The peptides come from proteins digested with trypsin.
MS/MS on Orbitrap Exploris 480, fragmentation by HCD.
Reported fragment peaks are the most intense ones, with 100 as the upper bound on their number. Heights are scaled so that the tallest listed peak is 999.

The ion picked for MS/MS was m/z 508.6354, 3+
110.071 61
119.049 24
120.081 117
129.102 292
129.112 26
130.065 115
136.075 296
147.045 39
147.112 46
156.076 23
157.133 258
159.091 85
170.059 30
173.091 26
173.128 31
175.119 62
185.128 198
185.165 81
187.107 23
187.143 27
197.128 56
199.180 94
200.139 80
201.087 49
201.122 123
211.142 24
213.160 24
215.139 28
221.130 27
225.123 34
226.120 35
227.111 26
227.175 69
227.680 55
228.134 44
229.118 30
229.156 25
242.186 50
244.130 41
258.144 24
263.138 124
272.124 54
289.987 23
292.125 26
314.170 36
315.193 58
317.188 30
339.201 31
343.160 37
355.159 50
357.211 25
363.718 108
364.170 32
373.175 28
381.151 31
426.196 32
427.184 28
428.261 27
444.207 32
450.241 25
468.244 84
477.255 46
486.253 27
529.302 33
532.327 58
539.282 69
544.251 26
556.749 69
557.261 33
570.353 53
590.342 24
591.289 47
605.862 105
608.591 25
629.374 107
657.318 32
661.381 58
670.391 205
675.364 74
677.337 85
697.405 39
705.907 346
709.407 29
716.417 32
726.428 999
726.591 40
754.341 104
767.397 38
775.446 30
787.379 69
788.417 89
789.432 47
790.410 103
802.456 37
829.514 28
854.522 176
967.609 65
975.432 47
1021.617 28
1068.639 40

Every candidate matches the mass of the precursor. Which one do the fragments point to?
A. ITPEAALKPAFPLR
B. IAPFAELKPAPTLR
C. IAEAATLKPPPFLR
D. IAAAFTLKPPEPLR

Pick C, IAEAATLKPPPFLR. Matched b and y fragment ions: 4 for A, 4 for B, 15 for C and 4 for D.

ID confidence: 99%
Marked peaks:
| m/z | ion |
|---|---|
| 120.081 | imm. F |
| 129.112 | imm. R |
| 157.133 | a2+ |
| 173.091 | int AT |
| 175.119 | y1+ |
| 185.128 | b2+ |
| 187.143 | int TL-CO |
| 197.128 | int TL-H2O |
| 201.087 | int AE |
| 215.139 | int TL |
| 226.120 | int AAT-H2O |
| 242.186 | int LK |
| 244.130 | int AAT |
| 272.124 | int AEA |
| 314.170 | b3+ |
| 315.193 | y5++ |
| 343.160 | int AEAA |
| 357.211 | int AATL |
| 363.718 | y6++ |
| 532.327 | y4+ |
| 539.282 | b6-H2O+ |
| 570.353 | y10++ |
| 605.862 | y11++ |
| 629.374 | y5+ |
| 661.381 | y12-H2O++ |
| 670.391 | y12++ |
| 697.405 | y13-NH3++ |
| 705.907 | y13++ |
| 709.407 | y6-NH3+ |
| 726.428 | y6+ |
| 854.522 | y7+ |
| 967.609 | y8+ |
| 1068.639 | y9+ |